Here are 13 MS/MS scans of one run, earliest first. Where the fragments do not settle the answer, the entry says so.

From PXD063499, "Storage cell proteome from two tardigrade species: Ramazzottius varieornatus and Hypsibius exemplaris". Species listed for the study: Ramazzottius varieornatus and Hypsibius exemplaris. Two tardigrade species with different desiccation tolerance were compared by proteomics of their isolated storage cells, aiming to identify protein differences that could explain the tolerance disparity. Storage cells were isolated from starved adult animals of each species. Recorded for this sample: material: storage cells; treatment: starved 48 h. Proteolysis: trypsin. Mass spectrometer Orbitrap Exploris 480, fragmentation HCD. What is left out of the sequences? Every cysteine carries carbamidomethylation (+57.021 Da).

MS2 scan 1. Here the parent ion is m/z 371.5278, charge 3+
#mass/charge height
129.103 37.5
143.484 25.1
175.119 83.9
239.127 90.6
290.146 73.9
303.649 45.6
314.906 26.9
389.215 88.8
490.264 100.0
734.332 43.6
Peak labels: y4+ at 490.26, b4-NH3++ at 239.13, y3+ at 389.22, y1+ at 175.12, y2+ at 290.15, b5-NH3++ at 303.65, y6+ at 734.33
Peptide: KIHDETVDR
Certainty: firm
Modifications: none; Formula: C46H77N15O17; Share of listed intensity explained: 85%; Protein's organism: Ramazzottius varieornatus

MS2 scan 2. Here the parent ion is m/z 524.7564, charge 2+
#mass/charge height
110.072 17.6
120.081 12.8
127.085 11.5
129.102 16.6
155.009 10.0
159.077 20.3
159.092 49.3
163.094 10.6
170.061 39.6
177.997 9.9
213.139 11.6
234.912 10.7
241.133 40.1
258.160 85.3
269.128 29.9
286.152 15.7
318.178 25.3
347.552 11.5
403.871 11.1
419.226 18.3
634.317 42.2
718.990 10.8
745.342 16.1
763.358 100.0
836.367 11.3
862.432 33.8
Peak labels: y7+ at 763.36, a2+ at 258.16, immonium W at 159.09, y6+ at 634.32, y8+ at 862.43, y3+ at 318.18, y4+ at 419.23, y1-H2O+ at 129.10, y7-H2O+ at 745.34, b2+ at 286.15
Peptide: WVESQTNGK
Certainty: good
Modifications: none; Formula: C45H69N13O16; Share of listed intensity explained: 60%; Protein's organism: Ramazzottius varieornatus

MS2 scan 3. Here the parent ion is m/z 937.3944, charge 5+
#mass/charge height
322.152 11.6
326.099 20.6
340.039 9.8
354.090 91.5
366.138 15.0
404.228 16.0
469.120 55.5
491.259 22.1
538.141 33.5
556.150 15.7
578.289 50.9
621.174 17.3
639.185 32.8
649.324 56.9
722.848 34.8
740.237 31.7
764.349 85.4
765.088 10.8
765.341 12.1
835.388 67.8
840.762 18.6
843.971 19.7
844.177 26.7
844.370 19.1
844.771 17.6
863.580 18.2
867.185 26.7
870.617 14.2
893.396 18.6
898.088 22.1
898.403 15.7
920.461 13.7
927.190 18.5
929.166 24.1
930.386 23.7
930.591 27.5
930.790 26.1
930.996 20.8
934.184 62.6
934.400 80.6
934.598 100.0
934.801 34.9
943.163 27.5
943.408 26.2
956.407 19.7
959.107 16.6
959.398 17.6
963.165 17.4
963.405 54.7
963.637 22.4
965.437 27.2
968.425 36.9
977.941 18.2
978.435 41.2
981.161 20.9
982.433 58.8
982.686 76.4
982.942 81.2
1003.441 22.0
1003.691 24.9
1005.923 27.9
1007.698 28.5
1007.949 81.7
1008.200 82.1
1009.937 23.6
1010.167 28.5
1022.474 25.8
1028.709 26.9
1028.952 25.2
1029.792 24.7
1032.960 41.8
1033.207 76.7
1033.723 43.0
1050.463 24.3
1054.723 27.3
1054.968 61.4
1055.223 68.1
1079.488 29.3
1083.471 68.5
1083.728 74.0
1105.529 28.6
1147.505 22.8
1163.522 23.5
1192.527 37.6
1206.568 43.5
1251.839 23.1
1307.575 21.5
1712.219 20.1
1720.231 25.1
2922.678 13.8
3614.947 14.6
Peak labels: nothing assigned
Peptide: not identified

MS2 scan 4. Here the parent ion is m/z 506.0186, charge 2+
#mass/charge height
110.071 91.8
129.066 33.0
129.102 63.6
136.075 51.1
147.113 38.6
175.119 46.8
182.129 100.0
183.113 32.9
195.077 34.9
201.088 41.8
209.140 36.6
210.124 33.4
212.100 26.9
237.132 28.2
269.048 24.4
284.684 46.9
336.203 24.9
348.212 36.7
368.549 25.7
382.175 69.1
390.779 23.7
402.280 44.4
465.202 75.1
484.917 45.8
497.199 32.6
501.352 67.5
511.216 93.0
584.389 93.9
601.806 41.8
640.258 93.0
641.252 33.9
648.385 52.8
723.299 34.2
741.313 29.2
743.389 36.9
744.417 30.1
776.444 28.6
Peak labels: nothing assigned
Peptide: no reliable match

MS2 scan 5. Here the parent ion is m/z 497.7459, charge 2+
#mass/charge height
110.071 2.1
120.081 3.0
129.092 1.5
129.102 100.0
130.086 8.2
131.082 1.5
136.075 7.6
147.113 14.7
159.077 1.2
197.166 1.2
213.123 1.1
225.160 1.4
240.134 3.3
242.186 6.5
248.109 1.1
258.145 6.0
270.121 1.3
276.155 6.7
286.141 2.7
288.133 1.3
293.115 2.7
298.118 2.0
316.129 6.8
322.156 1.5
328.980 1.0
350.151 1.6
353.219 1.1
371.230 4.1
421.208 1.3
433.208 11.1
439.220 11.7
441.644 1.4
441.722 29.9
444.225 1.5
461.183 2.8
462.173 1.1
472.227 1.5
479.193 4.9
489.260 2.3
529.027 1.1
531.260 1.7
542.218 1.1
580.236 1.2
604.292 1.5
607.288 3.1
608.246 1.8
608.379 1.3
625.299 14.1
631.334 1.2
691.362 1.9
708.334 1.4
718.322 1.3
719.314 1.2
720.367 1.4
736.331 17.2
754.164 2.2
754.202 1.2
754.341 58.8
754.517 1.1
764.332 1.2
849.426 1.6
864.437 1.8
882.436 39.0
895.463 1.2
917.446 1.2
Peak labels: nothing assigned
Peptide: no peptide assigned

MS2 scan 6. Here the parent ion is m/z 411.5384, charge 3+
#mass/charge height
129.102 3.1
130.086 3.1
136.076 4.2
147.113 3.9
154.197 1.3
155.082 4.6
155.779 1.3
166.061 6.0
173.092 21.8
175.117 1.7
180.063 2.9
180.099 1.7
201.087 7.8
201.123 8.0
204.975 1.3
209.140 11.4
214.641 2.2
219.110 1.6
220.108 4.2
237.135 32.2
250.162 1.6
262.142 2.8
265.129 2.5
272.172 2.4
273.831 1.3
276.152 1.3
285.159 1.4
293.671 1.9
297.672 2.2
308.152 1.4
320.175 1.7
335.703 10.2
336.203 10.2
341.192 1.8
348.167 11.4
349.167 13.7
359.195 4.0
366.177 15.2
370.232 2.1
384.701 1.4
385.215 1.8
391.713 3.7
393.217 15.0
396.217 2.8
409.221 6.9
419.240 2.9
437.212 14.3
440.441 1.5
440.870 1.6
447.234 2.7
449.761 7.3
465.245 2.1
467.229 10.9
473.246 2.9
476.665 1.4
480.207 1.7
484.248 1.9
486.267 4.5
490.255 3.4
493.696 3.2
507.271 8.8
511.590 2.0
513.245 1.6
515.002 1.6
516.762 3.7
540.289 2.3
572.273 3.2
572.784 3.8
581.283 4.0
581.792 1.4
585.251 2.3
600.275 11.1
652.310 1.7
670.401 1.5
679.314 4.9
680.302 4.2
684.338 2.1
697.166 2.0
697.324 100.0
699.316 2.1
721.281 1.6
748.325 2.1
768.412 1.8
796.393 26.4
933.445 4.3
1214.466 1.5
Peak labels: nothing assigned
Peptide: no reliable match

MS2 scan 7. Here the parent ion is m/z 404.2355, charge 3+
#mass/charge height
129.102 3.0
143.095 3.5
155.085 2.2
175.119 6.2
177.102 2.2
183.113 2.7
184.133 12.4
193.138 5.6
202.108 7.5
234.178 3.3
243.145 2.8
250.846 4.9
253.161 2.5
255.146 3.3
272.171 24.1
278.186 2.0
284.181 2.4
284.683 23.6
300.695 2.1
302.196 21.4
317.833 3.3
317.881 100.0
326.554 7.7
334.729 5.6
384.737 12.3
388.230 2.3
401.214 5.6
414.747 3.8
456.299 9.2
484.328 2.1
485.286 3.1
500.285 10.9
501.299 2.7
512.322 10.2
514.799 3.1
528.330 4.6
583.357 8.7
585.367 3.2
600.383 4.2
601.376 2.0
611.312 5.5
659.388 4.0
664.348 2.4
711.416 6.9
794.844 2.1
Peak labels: y2+ at 272.17, y4+ at 500.29, b4+ at 512.32, b5+ at 583.36, b6+ at 711.42, y1+ at 175.12, y3+ at 401.21, y5-NH3+ at 611.31, y2-NH3+ at 255.15, a4+ at 484.33
Peptide: LRLEAQVEPR
Certainty: good
Modifications: none; Formula: C52H91N17O16; Share of listed intensity explained: 23%

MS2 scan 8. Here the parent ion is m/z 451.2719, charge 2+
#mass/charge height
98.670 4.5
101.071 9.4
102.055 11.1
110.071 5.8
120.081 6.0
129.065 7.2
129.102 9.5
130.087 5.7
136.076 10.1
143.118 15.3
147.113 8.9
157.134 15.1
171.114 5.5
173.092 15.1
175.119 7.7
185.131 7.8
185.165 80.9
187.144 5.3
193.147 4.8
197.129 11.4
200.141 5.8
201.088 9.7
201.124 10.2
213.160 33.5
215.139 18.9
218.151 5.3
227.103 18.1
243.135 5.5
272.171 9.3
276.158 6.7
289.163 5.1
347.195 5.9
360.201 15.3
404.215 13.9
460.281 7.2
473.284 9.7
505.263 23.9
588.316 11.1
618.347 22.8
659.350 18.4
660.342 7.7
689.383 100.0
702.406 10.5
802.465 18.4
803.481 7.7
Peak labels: y7+ at 689.38, a2+ at 185.17, b2+ at 213.16, y5+ at 505.26, y6+ at 618.35, LT internal at 215.14, y8+ at 802.47, AE-CO internal at 173.09, LA-CO internal at 157.13, y4+ at 404.22, LT-H2O internal at 197.13, immonium E at 102.06, AE internal at 201.09, y1-H2O+ at 129.10, GA-CO internal at 101.07, y1+ at 147.11, LA internal at 185.13, GA internal at 129.07, y2+ at 276.16, y3+ at 347.20, y1-NH3+ at 130.09, LT-CO internal at 187.14
Peptide: VLALTGAEK
Certainty: firm
Modifications: none; Formula: C40H72N10O13; Share of listed intensity explained: 68%; Protein's organism: Ramazzottius varieornatus

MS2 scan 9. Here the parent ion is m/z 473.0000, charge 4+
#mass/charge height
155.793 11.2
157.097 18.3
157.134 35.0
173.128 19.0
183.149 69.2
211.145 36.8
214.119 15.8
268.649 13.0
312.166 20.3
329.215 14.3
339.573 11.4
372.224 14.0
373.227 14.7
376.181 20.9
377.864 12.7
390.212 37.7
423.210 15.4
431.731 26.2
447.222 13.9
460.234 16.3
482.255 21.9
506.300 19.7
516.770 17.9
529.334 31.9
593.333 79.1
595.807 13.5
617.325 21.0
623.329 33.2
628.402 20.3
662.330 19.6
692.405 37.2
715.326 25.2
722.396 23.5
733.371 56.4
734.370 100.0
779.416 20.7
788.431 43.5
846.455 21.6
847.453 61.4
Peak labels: y5+ at 593.33, b7++ at 390.21, y6+ at 692.41, b5+ at 623.33, y5-CH4SO+ at 529.33, b8-H2O++ at 431.73, b6+ at 722.40, b9-H2O++ at 482.26, b7+ at 779.42, y6-CH4SO+ at 628.40, b5++ at 312.17, y4+ at 506.30, b3+ at 423.21, b4++ at 268.65
Peptide: RHEISVGTTSEVSLM[+15.9949]VK
Certainty: firm
Modifications: oxidation on M15; Formula: C79H137N23O28S; Share of listed intensity explained: 36%; Protein's organism: Ramazzottius varieornatus

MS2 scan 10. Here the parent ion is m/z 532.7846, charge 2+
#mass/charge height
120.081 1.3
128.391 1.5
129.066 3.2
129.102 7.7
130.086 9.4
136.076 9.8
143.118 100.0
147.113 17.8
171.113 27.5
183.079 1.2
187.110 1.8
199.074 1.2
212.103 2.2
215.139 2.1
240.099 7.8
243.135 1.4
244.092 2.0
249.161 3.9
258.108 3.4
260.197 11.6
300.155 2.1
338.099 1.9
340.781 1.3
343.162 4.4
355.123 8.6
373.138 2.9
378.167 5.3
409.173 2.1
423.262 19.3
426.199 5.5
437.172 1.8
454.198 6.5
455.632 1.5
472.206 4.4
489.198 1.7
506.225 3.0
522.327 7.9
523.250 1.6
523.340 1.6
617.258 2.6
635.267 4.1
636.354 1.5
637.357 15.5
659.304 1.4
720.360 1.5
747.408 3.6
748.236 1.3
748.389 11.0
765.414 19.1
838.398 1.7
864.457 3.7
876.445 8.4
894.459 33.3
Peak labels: a2+ at 143.12, y7+ at 894.46, b2+ at 171.11, y3+ at 423.26, y6+ at 765.41, y1+ at 147.11, y5+ at 637.36, y2+ at 260.20, y6-NH3+ at 748.39, immonium Y at 136.08, y1-NH3+ at 130.09, EQD-H2O internal at 355.12, y7-H2O+ at 876.45, y4+ at 522.33, EQ-H2O internal at 240.10, y1-H2O+ at 129.10, DVY internal at 378.17, QDV internal at 343.16, EQDV internal at 472.21, y6-H2O+ at 747.41, EQ internal at 258.11, QDVY internal at 506.23, EQD internal at 373.14, LE-CO internal at 215.14, b3+ at 300.16, QD internal at 244.09, LE internal at 243.14
Peptide: GLEQDVYIK
Certainty: firm
Modifications: none; Formula: C48H77N11O16; Share of listed intensity explained: 85%; Protein's organism: Ramazzottius varieornatus

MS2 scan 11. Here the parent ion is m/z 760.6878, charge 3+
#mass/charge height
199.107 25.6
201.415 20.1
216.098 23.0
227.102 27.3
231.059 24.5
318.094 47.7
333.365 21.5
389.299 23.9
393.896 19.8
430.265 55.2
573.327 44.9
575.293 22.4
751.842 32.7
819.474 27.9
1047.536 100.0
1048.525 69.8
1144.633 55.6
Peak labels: nothing assigned
Peptide: no confident match

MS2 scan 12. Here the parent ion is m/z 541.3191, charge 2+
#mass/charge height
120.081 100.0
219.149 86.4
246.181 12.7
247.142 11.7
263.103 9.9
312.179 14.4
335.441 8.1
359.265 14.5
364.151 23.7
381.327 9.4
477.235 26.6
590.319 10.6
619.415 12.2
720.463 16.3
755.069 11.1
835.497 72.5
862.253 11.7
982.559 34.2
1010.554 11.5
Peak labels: immonium F at 120.08, a2+ at 219.15, y7+ at 835.50, y8+ at 982.56, DTFL internal at 477.24, FDT internal at 364.15, y6+ at 720.46, y3+ at 359.27, y2+ at 246.18, y5+ at 619.42, b2+ at 247.14, FD internal at 263.10
Peptide: VFDTFLLVK
Certainty: firm
Modifications: none; Formula: C54H84N10O13; Share of listed intensity explained: 85%; Protein's organism: Ramazzottius varieornatus

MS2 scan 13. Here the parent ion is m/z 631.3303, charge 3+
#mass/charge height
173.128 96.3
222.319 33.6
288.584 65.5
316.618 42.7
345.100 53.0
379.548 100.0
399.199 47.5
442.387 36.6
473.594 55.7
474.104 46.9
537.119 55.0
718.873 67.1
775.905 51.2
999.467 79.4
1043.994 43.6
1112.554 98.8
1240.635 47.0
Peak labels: y10+ at 1112.55, y9+ at 999.47, y13++ at 718.87, y14++ at 775.91, y3+ at 399.20, y11+ at 1240.64
Peptide: [+42.0106]-VSLNPVQILSAEAEHDK
Certainty: good
Modifications: acetylation on the N-terminus; Formula: C82H134N22O29; Share of listed intensity explained: 38%; Protein's organism: Ramazzottius varieornatus